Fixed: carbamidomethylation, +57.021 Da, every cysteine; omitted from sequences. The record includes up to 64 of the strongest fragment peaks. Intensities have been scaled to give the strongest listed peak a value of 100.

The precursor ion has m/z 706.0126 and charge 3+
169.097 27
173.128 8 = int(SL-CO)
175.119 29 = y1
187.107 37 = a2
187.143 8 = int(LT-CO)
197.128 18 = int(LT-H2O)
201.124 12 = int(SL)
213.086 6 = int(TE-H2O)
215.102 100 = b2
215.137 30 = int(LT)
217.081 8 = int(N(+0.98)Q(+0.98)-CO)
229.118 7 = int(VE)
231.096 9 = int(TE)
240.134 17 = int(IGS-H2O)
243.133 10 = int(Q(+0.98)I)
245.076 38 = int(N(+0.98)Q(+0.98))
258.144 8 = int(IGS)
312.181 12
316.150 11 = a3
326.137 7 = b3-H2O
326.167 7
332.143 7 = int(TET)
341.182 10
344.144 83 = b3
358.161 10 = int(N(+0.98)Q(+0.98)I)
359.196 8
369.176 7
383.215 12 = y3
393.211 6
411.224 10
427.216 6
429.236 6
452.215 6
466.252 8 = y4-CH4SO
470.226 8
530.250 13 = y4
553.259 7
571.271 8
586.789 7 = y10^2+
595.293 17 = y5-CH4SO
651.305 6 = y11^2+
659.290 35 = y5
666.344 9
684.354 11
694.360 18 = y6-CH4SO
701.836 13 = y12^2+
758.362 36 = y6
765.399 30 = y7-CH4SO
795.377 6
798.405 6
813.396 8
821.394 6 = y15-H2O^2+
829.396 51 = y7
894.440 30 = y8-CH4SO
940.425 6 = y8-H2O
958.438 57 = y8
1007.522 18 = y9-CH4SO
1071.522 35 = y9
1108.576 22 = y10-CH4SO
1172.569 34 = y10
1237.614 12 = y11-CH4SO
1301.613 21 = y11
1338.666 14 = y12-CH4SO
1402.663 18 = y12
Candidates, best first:
- VN(+0.98)Q(+0.98)IGSLTETLEAVEM(+15.99)AHR (prob. 98%)
Measured neutral mass: 2115.016 Da; Residues the ladder does not order: V1-N2, I4-L7, A17-H18

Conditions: Proteins were digested with trypsin. Spectra were recorded on Q Exactive Plus using HCD fragmentation.